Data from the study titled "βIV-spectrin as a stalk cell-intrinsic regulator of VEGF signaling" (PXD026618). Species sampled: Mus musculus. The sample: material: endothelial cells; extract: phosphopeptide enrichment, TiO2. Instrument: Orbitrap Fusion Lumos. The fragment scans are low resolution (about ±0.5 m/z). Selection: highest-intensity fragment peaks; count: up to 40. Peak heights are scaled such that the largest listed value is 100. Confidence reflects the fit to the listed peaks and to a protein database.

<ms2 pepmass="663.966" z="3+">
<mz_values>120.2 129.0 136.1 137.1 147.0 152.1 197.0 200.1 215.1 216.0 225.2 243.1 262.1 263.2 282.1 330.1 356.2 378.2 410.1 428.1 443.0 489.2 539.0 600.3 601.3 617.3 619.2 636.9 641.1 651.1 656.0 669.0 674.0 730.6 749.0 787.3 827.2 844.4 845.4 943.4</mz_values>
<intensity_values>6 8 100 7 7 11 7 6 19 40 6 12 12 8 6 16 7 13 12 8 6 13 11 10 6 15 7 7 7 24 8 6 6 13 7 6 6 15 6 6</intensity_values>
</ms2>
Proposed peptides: {"ELFDDPS[Phospho]YVNIQNLDK": "likely, 80%", "ELFDDPSY[Phospho]VNIQNLDK": "unlikely, 15%"}
Labelled peaks (top candidate): Y immonium 136.1; a(2) 215.1; y(7) 844.4; y(5) 617.3; y(4) 489.2; y(2) 262.1; b(2) 243.1; y(5)-NH3 600.3; y(1)-H2O 129.0; y(1) 147.0; y(11)-H3PO4++ 636.9; y(7) M+1 845.4; F immonium 120.2; b(2)-H2O 225.2; y(8) 943.4